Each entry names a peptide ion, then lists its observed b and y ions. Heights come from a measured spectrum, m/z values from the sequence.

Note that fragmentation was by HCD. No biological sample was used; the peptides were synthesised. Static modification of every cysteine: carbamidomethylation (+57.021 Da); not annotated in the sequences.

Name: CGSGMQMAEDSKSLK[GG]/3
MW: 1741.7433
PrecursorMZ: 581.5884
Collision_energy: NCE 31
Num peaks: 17
218.059 160 b2
261.156 440 y1
305.091 140 b3
362.113 140 b4
374.240 110 y2
461.272 170 y3
493.153 380 b5
496.256 70 y8²⁺
589.367 100 y4
621.212 999 b6
676.399 280 y5
752.252 300 b7
791.426 420 y6
823.290 80 b8
920.468 579 y7
991.505 440 y8
1122.546 130 y9

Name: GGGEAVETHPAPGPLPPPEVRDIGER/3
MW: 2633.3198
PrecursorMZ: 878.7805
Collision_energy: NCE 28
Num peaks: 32
175.119 90 y1
301.114 30 b4
372.151 50 b5
422.735 80 y7²⁺
471.220 40 b6
474.267 170 y4
584.309 40 y10²⁺
589.294 20 y5
600.262 30 b7
632.836 250 y11²⁺
701.310 40 b8
737.904 20 y13²⁺
766.415 10 y14²⁺
814.941 340 y15²⁺
838.369 220 b9
850.460 90 y16²⁺
898.986 999 y17²⁺
935.422 20 b10
967.516 150 y18²⁺
1006.459 100 b11
1018.040 120 y19²⁺
1023.524 10 b21²⁺
1070.559 10 y9
1081.037 50 b22²⁺
1082.561 140 y20²⁺
1132.095 50 y21²⁺
1160.533 20 b13
1167.612 40 y10
1230.611 30 b25²⁺
1232.135 10 y23²⁺
1264.664 30 y11
1370.670 60 b15

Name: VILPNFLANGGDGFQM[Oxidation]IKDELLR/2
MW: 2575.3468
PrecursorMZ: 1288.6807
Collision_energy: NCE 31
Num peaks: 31
175.119 190 y1
213.160 410 b2
288.203 60 y2
326.244 50 b3
401.287 100 y3
530.330 300 y4
645.357 190 y5
683.363 30 y11²⁺
684.408 200 b6
773.452 170 y6
797.492 50 b7
854.920 40 y15²⁺
868.529 40 b8
890.438 40 y16²⁺
946.980 50 y17²⁺
1020.515 80 y18²⁺
1033.571 40 y8
1077.536 60 y19²⁺
1126.062 999 y20²⁺
1161.630 50 y9
1182.604 280 y21²⁺
1211.642 40 b12
1239.146 20 y22²⁺
1308.698 20 y10
1365.719 220 y11
1480.746 40 y12
1537.768 70 y13
1594.789 140 y14
1708.832 120 y15
1779.869 170 y16
1892.953 50 y17

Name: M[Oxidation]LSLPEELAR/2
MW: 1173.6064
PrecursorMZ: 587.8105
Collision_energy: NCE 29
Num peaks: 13
175.119 30 y1
246.156 20 y2
261.127 440 b2
348.159 170 b3
357.693 110 y6²⁺
359.240 30 y3
461.243 30 b4
488.283 40 y4
617.325 30 y5
714.378 999 y6
827.462 260 y7
914.494 729 y8
1027.578 60 y9

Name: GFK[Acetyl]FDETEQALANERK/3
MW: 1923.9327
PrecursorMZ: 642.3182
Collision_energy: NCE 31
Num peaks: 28
147.113 20 y1
205.097 160 b2
303.214 110 y2
309.172 30 y5²⁺
365.714 60 y6²⁺
375.203 519 b3
401.233 30 y7²⁺
432.257 50 y3
465.262 30 y8²⁺
522.271 20 b4
529.783 40 y9²⁺
546.299 220 y4
580.307 150 y10²⁺
617.337 539 y5
637.298 20 b5
644.828 180 y11²⁺
702.342 509 y12²⁺
730.421 410 y6
766.341 20 b6
775.876 999 y13²⁺
801.458 410 y7
860.929 420 y14²⁺
867.388 10 b7
929.516 280 y8
1058.559 150 y9
1159.607 110 y10
1288.649 40 y11
1403.676 60 y12

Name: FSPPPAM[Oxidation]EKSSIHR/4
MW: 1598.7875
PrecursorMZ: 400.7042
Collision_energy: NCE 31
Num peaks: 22
156.593 50 y2²⁺
175.119 450 y1
235.108 270 b2
256.651 20 y4²⁺
300.167 110 y5²⁺
312.178 250 y2
364.214 70 y6²⁺
391.201 310 y10³⁺
423.552 899 y11³⁺
425.262 90 y3
429.213 20 b4
455.903 190 y12³⁺
502.253 150 y8²⁺
512.294 250 y4
537.772 230 y9²⁺
586.298 999 y10²⁺
599.326 529 y5
634.824 939 y11²⁺
727.421 140 y6
856.464 80 y7
1003.499 20 y8
1074.536 20 y9

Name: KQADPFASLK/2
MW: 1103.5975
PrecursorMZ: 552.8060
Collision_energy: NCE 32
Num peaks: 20
147.113 260 y1
257.161 80 b2
260.197 120 y2
328.198 30 b3
331.697 30 y6²⁺
347.229 180 y3
379.695 10 b7²⁺
418.266 120 y4
443.225 230 b4
479.753 70 b9²⁺
540.278 30 b5
565.334 60 y5
662.387 999 y6
687.346 60 b6
758.383 80 b7
777.414 140 y7
845.415 150 b8
848.451 500 y8
958.499 130 b9
976.510 340 y9

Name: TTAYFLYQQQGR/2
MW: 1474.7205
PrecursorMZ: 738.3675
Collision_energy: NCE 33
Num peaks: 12
203.103 150 b2
232.140 110 y2
274.140 250 b3
360.199 120 y3
437.203 100 b4
488.258 210 y4
616.316 320 y5
779.379 999 y6
892.464 799 y7
1039.532 859 y8
1202.595 370 y9
1273.632 340 y10

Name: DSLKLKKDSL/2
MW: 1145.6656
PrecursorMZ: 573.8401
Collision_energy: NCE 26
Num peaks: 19
203.066 166 b2
219.134 208 y2
316.150 83 b3
334.161 83 y3
407.263 125 b7²⁺
416.269 291 y7²⁺
444.245 125 b4
462.256 291 y4
464.777 458 b8²⁺
472.811 416 y8²⁺
508.293 749 b9²⁺
516.327 999 y9²⁺
557.329 291 b5
590.351 333 y5
685.424 208 b6
703.435 624 y6
813.519 250 b7
831.530 500 y7
928.546 208 b8

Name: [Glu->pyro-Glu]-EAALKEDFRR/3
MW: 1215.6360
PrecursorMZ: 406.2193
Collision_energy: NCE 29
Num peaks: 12
175.119 60 y1
183.076 20 b2
239.648 999 y3²⁺
297.161 40 y4²⁺
361.683 100 y5²⁺
367.198 10 b4
425.730 360 y6²⁺
478.288 10 y3
482.272 170 y7²⁺
517.791 120 y8²⁺
624.335 20 b6
739.362 120 b7

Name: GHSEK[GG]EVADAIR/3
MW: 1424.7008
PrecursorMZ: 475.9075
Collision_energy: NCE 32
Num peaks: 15
175.119 110 y1
195.088 300 b2
282.120 50 b3
288.203 50 y2
327.154 20 b5²⁺
359.240 340 y3
391.675 40 b6²⁺
411.162 60 b4
474.267 470 y4
545.304 999 y5
616.318 10 y10²⁺
644.373 310 y6
653.300 60 b5
773.415 130 y7
782.343 140 b6

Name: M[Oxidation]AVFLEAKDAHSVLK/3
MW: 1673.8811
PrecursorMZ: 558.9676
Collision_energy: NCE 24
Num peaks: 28
147.113 80 y1
219.080 320 b2
260.197 60 y2
318.148 310 b3
327.700 60 y6²⁺
359.265 10 y3
385.214 20 y7²⁺
446.297 30 y4
449.261 30 y8²⁺
465.217 30 b4
484.780 300 y9²⁺
511.255 240 b9²⁺
549.301 120 y10²⁺
578.301 20 b5
583.356 30 y5
605.843 180 y11²⁺
615.303 20 b11²⁺
654.393 30 y6
658.819 20 b12²⁺
679.377 999 y12²⁺
707.343 40 b6
708.353 30 b13²⁺
728.912 849 y13²⁺
764.430 280 y14²⁺
769.420 170 y7
778.380 10 b7
897.515 20 y8
968.552 20 y9

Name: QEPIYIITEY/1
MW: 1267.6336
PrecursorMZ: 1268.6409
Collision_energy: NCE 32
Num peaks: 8
258.108 567 b2
355.161 388 b3
412.171 149 y3
468.245 388 b4
631.309 999 b5
744.393 939 b6
857.477 179 b7
958.524 60 b8

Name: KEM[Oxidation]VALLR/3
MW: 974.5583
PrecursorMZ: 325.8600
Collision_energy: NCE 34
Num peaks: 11
175.119 759 y1
201.147 20 y3²⁺
203.094 160 b3²⁺
258.145 80 b2
288.203 569 y2
401.287 999 y3
405.180 320 b3
472.324 280 y4
504.249 240 b4
571.393 20 y5
575.286 30 b5